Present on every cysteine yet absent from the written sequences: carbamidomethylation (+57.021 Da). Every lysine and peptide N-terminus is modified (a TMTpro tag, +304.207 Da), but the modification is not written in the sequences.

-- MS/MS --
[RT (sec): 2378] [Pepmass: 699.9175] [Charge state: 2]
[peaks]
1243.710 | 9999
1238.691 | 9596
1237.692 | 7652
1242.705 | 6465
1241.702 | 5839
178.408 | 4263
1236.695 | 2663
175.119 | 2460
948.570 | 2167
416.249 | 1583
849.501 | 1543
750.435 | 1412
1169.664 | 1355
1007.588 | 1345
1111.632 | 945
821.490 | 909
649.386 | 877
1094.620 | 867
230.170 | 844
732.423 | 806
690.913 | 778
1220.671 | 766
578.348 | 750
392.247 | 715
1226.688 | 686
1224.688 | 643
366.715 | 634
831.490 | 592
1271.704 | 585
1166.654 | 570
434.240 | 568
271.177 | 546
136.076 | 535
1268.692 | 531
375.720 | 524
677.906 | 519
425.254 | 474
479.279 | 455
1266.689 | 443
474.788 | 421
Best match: SSVATVVYLR, 99%
PTMs: only the fixed ones | Chemical formula: C57[13C]7H108N14[15N]2O18 | Precursor mass error: +0.1 ppm | Share of listed intensity explained: 23% | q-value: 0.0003 | Source protein: Replication protein A 70 kDa DNA-binding subunit (RPA1, P27694) | Organism: Homo sapiens | Residues the ladder does not order: none
Annotation: [(136.076, "immonium Y"), (175.119, "y1"), (271.177, "y2-17"), (392.247, "b1"), (434.240, "y3-17"), (479.279, "b2"), (578.348, "b3"), (649.386, "b4"), (690.913, "parent-18(2+)"), (732.423, "b5-18"), (750.435, "b5"), (821.490, "y7"), (831.490, "b6-18"), (849.501, "b6"), (948.570, "b7"), (1007.588, "y9"), (1111.632, "b8")]

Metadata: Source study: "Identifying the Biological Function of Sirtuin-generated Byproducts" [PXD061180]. Source organism: Homo sapiens. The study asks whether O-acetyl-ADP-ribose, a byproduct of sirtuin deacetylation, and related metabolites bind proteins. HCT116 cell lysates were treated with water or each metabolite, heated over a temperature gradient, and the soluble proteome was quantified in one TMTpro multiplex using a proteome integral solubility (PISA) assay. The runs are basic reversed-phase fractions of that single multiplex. HCT116 NP-40 lysates treated 30 min with 1 mM metabolite or water, heated 48-58 °C, soluble fraction pooled, SP3 trypsin/LysC digestion, TMTpro labelling, basic RP fractionation (12 fractions), nanoLC-MS/MS on Orbitrap Fusion Lumos, HCD MS2. Conditions of this sample: strain: HCT116; material: cell lysate; extract: soluble fraction after 48-58 °C heat gradient; multiplexed treatments: water control, O-acetyl-ADP-ribose, ADP-ribose, nicotinamide, NAD, AMP (1 mM each). Proteins were subjected to digestion with trypsin. Fragmentation was carried out by HCD, with Orbitrap Fusion Lumos as the instrument.